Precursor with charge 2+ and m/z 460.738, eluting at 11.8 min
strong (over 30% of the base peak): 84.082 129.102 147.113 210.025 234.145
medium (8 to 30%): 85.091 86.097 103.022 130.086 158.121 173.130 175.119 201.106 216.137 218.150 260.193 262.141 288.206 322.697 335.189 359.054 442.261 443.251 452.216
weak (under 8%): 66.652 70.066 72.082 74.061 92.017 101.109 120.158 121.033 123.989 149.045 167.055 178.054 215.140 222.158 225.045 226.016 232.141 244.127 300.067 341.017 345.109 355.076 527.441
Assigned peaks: 74.061 [imm. T]; 84.082 [imm. K-NH3]; 86.097 [imm. L/I]; 101.109 [a1]; 129.102 [y1-H2O]; 130.086 [y1-NH3]; 147.113 [y1]; 216.137 [a2]; 234.145 [y2]; 244.127 [b2]; 335.189 [y3]; 452.216 [precursor-NH3 2+]
Putative peptide: KDDNLTSK - highly likely
Monoisotopic mass: 919.4611 Da
Matched intensity: 48%
Backbone bonds with an ion: 4 of 7
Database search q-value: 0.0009
Order taken from the database: K1-D2, D3-L5

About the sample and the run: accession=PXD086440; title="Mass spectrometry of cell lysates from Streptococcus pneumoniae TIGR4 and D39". Species in the dataset: Streptococcus pneumoniae TIGR4 and Streptococcus pneumoniae D39. Experimental condition: strain: TIGR4; genotype: wild type; material: cell lysate; extract: size-exclusion fractions 4-5, >10 kDa, SDS-PAGE band. Digestion protease: trypsin. For these measurements the instrument was Q Exactive HF.